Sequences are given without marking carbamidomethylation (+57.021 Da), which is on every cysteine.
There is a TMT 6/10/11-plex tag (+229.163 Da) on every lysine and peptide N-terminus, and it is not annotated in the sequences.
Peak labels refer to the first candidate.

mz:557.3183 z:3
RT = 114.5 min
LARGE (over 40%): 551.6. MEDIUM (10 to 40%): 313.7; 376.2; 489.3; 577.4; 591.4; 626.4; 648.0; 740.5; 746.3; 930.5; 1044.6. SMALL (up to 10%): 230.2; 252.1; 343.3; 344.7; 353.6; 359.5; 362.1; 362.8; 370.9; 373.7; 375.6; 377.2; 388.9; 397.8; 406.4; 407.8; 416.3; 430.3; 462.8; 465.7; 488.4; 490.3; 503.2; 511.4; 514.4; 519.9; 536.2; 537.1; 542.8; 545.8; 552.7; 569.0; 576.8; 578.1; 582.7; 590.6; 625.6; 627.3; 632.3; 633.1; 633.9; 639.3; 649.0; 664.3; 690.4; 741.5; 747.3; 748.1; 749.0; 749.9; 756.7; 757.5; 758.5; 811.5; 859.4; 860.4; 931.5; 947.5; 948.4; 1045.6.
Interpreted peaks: y1 376.2 | y2 489.3 | y3 626.4 | y3²⁺ 313.7 | y4 740.5 | y4²⁺ 370.9 | y5 811.5 | y5²⁺ 406.4 | y7²⁺ 519.9 | b2 503.2 | b3 632.3 | b4 746.3 | b5 859.4 | b5²⁺ 430.3 | b6 930.5 | b7 1044.6 | b8²⁺ 591.4 | b9²⁺ 648.0 | precursor-H2O³⁺ 551.6 | y1 M+1 377.2 | y2 M+1 490.3 | y3 M+1 627.3 | b3 M+1 633.1 | y4 M+1 741.5 | b4 M+1 747.3 | b5 M+1 860.4 | b6 M+1 931.5 | b7 M+1 1045.6
Peptide call: LCENIANHLK
Confidence: 0.99
Precursor error: -3.4 ppm
Matched intensity: 73%
Backbone bonds with an ion: 8 of 9
Species: Rattus norvegicus
Precursor neutral mass: 1668.933 Da

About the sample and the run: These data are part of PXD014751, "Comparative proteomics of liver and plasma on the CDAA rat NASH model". Organism of origin: Rattus norvegicus. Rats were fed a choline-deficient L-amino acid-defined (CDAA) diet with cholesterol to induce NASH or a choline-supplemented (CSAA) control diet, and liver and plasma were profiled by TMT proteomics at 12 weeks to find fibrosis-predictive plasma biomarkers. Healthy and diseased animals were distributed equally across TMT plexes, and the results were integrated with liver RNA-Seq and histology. Sample conditions: strain: Han Wistar (RjHan:WI); time: 12 weeks on diet; diet: CDAA and CSAA animals mixed in one TMT plex. Proteins were subjected to digestion with trypsin. Instrument: Orbitrap Fusion Lumos (fragmentation by CID). The fragment scans are low resolution (about ±0.5 m/z).